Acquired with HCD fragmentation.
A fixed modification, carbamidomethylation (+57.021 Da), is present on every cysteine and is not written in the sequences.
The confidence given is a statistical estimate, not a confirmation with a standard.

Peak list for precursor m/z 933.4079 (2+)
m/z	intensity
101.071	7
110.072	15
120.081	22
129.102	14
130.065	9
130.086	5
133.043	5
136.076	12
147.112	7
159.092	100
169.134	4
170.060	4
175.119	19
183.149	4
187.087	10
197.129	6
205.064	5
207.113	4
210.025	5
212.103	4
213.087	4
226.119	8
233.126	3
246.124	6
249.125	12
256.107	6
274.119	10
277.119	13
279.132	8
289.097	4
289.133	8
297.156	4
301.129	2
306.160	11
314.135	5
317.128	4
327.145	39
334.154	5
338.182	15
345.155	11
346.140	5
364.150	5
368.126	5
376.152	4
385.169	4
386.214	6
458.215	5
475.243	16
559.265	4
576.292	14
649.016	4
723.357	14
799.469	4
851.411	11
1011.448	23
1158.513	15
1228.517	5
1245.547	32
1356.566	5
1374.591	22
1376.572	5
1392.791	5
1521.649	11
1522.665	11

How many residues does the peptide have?
A total of 14 residues.

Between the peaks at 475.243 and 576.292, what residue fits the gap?
With a residue mass of 101.048, threonine (T) matches the gap of 101.049.

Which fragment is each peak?
m/z 175.12: y1
m/z 338.18: y2
m/z 475.24: y3
m/z 576.29: y4
m/z 723.36: y5
m/z 851.41: y6
m/z 1011.45: y7
m/z 1158.51: y8
m/z 1245.55: y9
m/z 1374.59: y10
m/z 1521.65: y11
m/z 345.16: b3
m/z 458.22: y3-NH3
m/z 559.27: y4-NH3
m/z 1228.52: y9-NH3
m/z 1356.57: y10-H2O
m/z 327.15: b3-H2O
m/z 246.12: internal SW-CO
m/z 249.13: internal FT
m/z 256.11: internal SW-H2O
m/z 274.12: internal SW
m/z 277.12: internal FE
m/z 289.10: internal CQ
m/z 301.13: internal HY
m/z 306.16: internal WF-CO
m/z 334.15: internal WF
m/z 346.14: internal FES-H2O
m/z 364.15: internal FES
m/z 101.07: imm Q
m/z 110.07: imm H
m/z 120.08: imm F
m/z 133.04: imm C(cam)
m/z 136.08: imm Y
m/z 159.09: imm W
m/z 1522.67: y11 isotope

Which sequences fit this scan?
ASWFESFCQFTHYR
Certainty: near certain, 99%
Other contenders: none found

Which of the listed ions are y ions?
y1, y2, y3, y4, y5, y6, y7, y8, y9, y10 and y11.

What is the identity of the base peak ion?
m/z 159.092: imm W, the immonium ion of tryptophan.

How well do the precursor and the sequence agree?
Referenced to the computed m/z of 933.4068, the error is +1.1 ppm.